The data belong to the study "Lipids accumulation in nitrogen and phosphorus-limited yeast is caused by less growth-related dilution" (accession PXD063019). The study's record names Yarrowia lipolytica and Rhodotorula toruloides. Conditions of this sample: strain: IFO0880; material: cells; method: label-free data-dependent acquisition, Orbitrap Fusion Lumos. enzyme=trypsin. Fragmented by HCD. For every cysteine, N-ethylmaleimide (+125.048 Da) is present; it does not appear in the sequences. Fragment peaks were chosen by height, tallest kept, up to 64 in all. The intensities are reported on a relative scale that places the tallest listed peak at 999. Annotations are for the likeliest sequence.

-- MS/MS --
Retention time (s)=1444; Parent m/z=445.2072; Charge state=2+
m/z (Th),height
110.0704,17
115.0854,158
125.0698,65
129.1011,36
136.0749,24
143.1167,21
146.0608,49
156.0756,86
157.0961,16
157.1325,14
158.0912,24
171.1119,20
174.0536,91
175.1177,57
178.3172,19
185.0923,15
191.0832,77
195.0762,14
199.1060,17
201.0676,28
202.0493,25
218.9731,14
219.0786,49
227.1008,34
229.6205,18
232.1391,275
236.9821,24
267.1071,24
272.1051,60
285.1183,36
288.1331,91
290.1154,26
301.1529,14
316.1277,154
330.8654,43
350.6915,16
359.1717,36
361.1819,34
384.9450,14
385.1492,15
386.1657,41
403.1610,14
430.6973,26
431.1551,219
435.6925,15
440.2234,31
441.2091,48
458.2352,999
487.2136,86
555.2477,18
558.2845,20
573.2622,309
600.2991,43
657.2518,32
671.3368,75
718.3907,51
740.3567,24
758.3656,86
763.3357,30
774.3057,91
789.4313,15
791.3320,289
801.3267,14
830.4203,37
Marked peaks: y1 156.0756; y2 285.1183; y3 386.1657; y4 487.2136; y5 600.2991; y6 671.3368; y7 758.3656; b2 219.0786; b3 290.1154; y2-H2O 267.1071; y7-H2O 740.3567; b2-H2O 201.0676; b3-H2O 272.1051; a2 191.0832; imm(H) 110.0704
Candidates, best first:
- MSAITTEH (0.99)
Formula: C36H60N10O14S | Calculated mass: 888.4011 Da | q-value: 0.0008 | Precursor neutral mass: 888.400 Da | Order taken from the database: none